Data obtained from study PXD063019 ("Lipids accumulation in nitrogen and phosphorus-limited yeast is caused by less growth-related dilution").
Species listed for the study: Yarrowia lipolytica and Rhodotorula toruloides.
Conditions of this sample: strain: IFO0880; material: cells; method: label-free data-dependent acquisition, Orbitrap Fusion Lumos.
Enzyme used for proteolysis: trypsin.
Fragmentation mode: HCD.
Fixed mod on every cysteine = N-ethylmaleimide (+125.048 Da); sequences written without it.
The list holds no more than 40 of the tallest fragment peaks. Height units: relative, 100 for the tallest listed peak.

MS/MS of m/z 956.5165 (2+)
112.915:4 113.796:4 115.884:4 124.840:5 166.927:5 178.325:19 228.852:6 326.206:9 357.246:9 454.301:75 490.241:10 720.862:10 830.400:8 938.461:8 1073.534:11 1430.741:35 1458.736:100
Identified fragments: [(357.246, "y3"), (454.301, "y4"), (490.241, "b4"), (720.862, "b15-H2O^2"), (1073.534, "b10"), (1430.741, "a15"), (1458.736, "b15")]
Possible peptides:
1. [+42.0106]-SFGRPANTSLSLGGAPPLK (0.60)